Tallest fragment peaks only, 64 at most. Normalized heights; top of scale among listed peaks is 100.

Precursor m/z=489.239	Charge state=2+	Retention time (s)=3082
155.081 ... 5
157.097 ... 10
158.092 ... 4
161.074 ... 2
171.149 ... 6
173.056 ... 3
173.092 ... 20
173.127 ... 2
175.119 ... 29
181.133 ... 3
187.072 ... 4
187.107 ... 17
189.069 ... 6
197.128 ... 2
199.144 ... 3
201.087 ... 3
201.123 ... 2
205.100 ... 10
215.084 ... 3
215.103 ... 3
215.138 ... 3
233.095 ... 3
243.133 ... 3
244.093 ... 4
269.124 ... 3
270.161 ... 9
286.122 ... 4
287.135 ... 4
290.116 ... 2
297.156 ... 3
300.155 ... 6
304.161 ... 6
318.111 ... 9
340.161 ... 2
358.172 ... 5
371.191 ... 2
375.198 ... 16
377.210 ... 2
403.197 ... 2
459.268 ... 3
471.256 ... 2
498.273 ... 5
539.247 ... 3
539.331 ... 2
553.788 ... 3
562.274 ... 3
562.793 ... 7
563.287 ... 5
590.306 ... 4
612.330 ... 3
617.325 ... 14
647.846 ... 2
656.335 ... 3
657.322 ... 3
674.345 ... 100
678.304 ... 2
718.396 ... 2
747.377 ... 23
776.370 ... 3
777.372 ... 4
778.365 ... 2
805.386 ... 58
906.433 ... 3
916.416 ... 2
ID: ATMGELAER
Confidence: 0.99
Close rivals: none
PTMs: none
Calculated mass: 976.4648 Da
Intensity explained: 69%
Protein match: uroporphyrinogen-III C-methyltransferase (cobA-2, Q5LPH5)
Protein positions: 211-219
Organism: Ruegeria pomeroyi
Precursor neutral mass: 976.463 Da
Residues the ladder does not order: E5-L6
Annotation:
m/z 175.12: y1
m/z 304.16: y2
m/z 375.20: y3
m/z 617.33: y5
m/z 674.35: y6
m/z 805.39: y7
m/z 403.20: y7^2
m/z 906.43: y8
m/z 173.09: b2
m/z 158.09: y1-NH3
m/z 287.14: y2-NH3
m/z 358.17: y3-NH3
m/z 471.26: y4-NH3
m/z 656.34: y6-H2O
m/z 657.32: y6-NH3
m/z 155.08: b2-H2O
m/z 286.12: b3-H2O
m/z 161.07: internal MG-CO
m/z 187.07: internal GE
m/z 189.07: internal MG
m/z 201.09: internal AE
m/z 205.10: internal TM-CO
m/z 215.08: internal TM-H2O
m/z 215.14: internal EL-CO
m/z 233.10: internal TM
m/z 243.13: internal EL
m/z 290.12: internal TMG
m/z 300.16: internal GEL
m/z 318.11: internal MGE
m/z 371.19: internal GELA

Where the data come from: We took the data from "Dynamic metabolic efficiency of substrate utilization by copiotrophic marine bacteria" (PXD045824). Species listed for the study: Alteromonas macleodii and Ruegeria pomeroyi DSS-3. Sample details: strain: DSS-3; material: cells; medium: acetate. Proteins were cut into peptides with trypsin. MS used: Orbitrap Fusion.